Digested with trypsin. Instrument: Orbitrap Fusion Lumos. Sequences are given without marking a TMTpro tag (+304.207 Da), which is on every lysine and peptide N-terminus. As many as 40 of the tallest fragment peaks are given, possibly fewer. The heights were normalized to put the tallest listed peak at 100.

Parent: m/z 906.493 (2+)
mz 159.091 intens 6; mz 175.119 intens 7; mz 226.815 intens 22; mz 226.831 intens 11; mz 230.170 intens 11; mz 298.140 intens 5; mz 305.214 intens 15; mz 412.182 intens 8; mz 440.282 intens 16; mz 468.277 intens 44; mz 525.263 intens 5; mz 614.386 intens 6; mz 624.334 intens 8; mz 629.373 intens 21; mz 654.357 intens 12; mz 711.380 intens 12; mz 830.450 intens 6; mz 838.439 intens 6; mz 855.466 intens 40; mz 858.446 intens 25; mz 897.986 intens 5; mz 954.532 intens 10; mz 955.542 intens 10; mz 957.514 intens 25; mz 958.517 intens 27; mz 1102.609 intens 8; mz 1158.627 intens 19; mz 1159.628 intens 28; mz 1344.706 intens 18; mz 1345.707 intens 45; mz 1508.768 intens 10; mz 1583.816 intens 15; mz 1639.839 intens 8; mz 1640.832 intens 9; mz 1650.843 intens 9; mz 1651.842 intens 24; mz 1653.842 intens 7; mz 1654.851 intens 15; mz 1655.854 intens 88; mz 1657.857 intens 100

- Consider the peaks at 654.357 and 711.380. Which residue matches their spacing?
  A residue mass of 57.021, that of glycine (G), matches the observed gap of 57.023.

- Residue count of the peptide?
  Peptide length = 13 residues.

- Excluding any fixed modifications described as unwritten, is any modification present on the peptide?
  Negative.

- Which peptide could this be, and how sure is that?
  YWGFVPEANLVGR
Probability correct: 0.99

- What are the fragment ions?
  175.12 = y(1) | 629.37 = y(6) | 855.47 = y(8) | 954.53 = y(9) | 1158.63 = y(11) | 1344.71 = y(12) | 468.28 = b(1) | 654.36 = b(2) | 711.38 = b(3) | 858.45 = b(4) | 957.51 = b(5) | 838.44 = y(8)-17 | 440.28 = a(1) | 830.45 = a(4) | 897.99 = p-17^2 | 298.14 = internal PEA | 412.18 = internal PEAN | 525.26 = internal PEANL | 624.33 = internal PEANLV | 159.09 = imm W | 305.21 = intact tag | 955.54 = y(9) iso1 | 958.52 = b(5) iso1

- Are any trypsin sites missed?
  Count: 0.

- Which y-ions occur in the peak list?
  y1, y6, y8, y9, y11 and y12.

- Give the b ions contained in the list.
  b1, b2, b3, b4 and b5.